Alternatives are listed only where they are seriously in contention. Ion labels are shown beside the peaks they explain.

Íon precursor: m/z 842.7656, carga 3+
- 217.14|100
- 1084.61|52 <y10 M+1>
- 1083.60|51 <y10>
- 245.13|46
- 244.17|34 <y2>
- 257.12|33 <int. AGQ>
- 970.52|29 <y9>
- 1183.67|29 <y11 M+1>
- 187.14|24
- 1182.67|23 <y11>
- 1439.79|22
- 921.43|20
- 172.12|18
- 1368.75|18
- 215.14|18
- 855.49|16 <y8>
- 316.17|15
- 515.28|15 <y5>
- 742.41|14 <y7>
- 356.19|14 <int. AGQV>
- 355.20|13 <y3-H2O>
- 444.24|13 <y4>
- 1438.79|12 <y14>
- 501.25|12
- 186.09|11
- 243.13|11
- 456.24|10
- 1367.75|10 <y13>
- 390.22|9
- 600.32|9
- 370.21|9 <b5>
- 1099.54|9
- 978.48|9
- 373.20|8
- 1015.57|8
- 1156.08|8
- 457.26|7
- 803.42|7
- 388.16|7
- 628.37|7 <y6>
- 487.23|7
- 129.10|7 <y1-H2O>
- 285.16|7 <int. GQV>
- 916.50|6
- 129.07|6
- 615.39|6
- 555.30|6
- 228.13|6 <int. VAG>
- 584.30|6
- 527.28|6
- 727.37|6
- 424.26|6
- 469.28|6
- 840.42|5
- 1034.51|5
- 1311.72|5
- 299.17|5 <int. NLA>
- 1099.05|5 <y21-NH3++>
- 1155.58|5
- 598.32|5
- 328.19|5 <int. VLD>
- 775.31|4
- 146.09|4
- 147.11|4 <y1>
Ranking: {"AAVAGEDGR[+0.9840]M[+15.9949]IAGQVLDINLAAEPK": 0.95}
Matched intensity: 45%; Backbone bonds with an ion: 13 of 24; Neutral mass: 2525.275 Da; Residues the ladder does not order: A1-G5, E6-I11, G13-Q14, A22-E23

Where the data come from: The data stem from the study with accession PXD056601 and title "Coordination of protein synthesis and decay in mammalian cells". The sample was taken from Mus musculus. Protein digestion was performed with trypsin. Note that the data were acquired on Orbitrap Exploris 480 with HCD fragmentation.